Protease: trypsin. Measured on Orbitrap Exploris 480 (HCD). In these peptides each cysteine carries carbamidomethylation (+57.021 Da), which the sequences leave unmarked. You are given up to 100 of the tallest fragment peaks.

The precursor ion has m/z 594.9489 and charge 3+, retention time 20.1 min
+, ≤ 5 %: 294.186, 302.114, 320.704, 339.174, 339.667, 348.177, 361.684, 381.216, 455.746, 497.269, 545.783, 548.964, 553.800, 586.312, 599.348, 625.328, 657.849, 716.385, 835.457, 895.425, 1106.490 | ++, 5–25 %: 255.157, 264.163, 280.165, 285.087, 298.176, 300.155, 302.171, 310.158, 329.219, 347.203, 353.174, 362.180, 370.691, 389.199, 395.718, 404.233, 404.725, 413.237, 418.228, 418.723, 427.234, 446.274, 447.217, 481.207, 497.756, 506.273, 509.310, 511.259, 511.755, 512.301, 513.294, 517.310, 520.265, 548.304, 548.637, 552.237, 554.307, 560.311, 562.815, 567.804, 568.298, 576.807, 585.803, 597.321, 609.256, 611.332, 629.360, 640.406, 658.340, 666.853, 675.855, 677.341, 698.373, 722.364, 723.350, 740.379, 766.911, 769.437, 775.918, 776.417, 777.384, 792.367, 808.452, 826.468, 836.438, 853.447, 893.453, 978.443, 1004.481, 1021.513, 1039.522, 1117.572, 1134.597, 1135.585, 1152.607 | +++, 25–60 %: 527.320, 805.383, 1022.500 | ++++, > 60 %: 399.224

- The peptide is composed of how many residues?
  It has 16 residues.

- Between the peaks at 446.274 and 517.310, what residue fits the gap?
  Taking the difference yields 71.036, in agreement with alanine (A), residue mass 71.037.

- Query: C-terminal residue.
  The residue is arginine (R).

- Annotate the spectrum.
  b8: 805.383
y7: 792.367
y6: 677.341
y5: 517.310
y4: 446.274
y3: 347.203
b3: 300.155
y8: 978.443
a8: 777.384
y8-17(2+): 481.207
b6: 609.256
b5: 552.237
y6(2+): 339.174
b10: 1106.490

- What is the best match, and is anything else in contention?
  LEGHDGPVWDCAVTAR (90%)

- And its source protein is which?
  WD domain, G-beta repeat protein (MXAN_4130, Q1D4W8), residues 945 to 960.